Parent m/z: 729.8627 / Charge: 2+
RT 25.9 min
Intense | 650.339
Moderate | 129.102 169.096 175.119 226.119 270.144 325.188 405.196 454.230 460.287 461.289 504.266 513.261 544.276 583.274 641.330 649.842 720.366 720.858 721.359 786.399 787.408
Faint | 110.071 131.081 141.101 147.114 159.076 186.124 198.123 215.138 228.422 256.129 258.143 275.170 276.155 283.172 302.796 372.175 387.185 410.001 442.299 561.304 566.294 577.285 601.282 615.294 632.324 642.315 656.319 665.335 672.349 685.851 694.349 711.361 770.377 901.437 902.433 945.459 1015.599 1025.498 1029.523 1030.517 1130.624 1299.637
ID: ELEAASAPEERTR
How sure: 0.99
Modifications: none
Molecular formula: C59H99N19O24
Monoisotopic mass: 1457.7110 Da
Precursor error: -0.1 ppm
Bonds covered: 7 of 12
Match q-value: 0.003
Protein match: Eukaryotic translation initiation factor 4 gamma 3 (Eif4g3, Q80XI3)
Species: Mus musculus
Fragment ions: {"175.12": "y1", "215.14": "a2", "256.13": "SAP internal", "372.18": "b3", "544.28": "y10²⁺", "561.30": "y4", "583.27": "b6-H2O", "601.28": "b6", "665.34": "y12²⁺", "672.35": "y5-H2O", "720.86": "precursor-H2O²⁺", "721.36": "precursor-NH3²⁺", "770.38": "y6-NH3", "787.41": "y6", "945.46": "y8"}

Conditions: The sample was prepared from Mus musculus. Sample conditions: strain: NRAS-mutated mouse melanoma cells; material: cultured melanoma cells; medium: HAM F-12 with 10% fetal bovine serum; extract: anti-ARAF immunoprecipitation, on-bead tryptic digest. The digesting enzyme was trypsin. Setup: Q Exactive HF-X, HCD.